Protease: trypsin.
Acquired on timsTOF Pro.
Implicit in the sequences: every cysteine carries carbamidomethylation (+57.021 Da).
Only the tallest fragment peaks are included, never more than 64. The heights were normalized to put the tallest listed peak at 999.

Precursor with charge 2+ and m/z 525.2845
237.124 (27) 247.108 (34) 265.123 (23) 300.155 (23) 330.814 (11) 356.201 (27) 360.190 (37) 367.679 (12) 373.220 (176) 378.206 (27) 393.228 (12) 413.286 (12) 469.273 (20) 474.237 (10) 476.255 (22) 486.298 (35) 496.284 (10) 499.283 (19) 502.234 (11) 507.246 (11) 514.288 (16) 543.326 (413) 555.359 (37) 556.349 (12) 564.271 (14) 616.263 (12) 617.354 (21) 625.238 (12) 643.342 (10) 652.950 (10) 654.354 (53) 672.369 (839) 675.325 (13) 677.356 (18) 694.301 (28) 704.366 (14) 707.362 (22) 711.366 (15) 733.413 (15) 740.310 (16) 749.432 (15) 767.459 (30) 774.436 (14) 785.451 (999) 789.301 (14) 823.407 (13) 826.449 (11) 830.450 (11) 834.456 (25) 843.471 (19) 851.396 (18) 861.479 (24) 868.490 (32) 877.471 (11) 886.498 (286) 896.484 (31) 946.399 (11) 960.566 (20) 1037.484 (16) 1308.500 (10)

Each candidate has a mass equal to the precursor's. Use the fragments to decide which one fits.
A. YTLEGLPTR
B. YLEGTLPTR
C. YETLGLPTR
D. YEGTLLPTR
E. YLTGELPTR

Best fit: A
Count of matched b and y ions: 12 for A, 5 for B, 7 for C, 5 for D and 7 for E.

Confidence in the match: 0.99
Fragment matches: 237.124 a2, 247.108 b2-H2O, 265.123 b2, 300.155 int LEG, 360.190 b3-H2O, 373.220 y3, 378.206 b3, 393.228 y7^2+, 469.273 y4-NH3, 486.298 y4, 507.246 b4, 543.326 y5, 564.271 b5, 654.354 y6-H2O, 672.369 y6, 677.356 b6, 785.451 y7, 868.490 y8-H2O, 886.498 y8